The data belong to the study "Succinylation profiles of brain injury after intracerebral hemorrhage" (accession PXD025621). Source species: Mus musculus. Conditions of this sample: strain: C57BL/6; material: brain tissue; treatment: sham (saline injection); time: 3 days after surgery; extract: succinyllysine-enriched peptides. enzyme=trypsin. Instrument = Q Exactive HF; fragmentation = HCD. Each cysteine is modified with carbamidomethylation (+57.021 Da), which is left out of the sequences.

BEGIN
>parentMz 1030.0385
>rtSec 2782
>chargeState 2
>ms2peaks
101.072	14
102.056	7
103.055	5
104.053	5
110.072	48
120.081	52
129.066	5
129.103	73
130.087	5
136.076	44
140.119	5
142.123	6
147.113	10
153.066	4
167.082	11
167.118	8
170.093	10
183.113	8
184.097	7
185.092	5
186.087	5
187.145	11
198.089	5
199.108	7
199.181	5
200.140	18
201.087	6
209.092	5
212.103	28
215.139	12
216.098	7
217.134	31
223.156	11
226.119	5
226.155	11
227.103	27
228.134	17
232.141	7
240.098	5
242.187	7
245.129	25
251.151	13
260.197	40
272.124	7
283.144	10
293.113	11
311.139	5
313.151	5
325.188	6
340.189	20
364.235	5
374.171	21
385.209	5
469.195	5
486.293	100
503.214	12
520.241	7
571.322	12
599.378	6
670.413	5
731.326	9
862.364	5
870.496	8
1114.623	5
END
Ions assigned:
486.293,y4
129.103,y1-H2O
120.081,immonium F
260.197,y2
374.171,internal PFE
340.189,internal IPE
215.139,b2
503.214,internal PFEE
187.145,a2
147.113,y1
731.326,internal PFEEK[Succinyl]
870.496,y8
102.056,immonium E
272.124,internal AEA
242.187,y2-H2O
599.378,y5
385.209,internal IAEA
104.053,immonium M
1114.623,y10
130.087,y1-NH3
670.413,y6
862.364,internal PFEEK[Succinyl]M
Candidate sequences: {"ITPFEEK[Succinyl]MIAEAIPELK": 0.99}
PTMs: succinylation on K7 | Monoisotopic mass: 2058.0595 Da | Share of listed intensity explained: 47% | Cleavages seen: 8 of 16 | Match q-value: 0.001 | Source protein: Malate dehydrogenase, mitochondrial (Mdh2, P08249) | Location: 308-324 | Species: Mus musculus | Residues whose order the peaks leave open: I1-T2, P3-K7, M8-I9, A10-E11, P14-E15